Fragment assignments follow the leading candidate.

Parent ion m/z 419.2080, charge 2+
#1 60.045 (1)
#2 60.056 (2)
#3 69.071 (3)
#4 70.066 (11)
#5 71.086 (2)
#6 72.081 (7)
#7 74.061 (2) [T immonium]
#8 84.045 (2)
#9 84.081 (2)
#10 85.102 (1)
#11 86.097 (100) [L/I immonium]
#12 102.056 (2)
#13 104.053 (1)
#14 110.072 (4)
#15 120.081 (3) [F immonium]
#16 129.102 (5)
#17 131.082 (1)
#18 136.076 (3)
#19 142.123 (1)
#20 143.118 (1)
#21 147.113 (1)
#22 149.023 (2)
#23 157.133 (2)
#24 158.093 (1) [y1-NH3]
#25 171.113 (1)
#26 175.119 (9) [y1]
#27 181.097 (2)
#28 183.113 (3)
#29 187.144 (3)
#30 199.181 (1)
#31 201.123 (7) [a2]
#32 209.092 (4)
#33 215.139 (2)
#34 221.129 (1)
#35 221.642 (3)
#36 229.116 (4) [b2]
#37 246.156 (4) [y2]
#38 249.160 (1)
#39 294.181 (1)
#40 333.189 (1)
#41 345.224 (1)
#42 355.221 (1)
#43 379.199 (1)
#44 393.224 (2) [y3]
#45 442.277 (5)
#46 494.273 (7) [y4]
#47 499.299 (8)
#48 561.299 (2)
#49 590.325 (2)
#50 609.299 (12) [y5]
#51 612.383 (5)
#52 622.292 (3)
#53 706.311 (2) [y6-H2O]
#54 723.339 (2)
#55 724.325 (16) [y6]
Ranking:
1. IDDTFAR - very high
Modifications: none; Chemical formula: C36H56N10O13; Precursor error: -1.7 ppm; Backbone bonds with an ion: 6 of 6; Protein match: Tryptophan synthase alpha chain (trpA, A1AYV3); Species: Paracoccus denitrificans; Precursor neutral mass: 836.401 Da
Probably mixed in: EPLGPAVR [z=2] - y3 345.224, y4 442.277, y5 499.299, y6 612.383

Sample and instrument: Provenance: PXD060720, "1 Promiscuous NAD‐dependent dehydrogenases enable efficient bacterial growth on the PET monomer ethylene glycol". The sample material stems from Paracoccus denitrificans SD1. Sample conditions: material: cells. Proteolysis: trypsin. Instrument: Orbitrap Exploris 480 (fragmentation by HCD).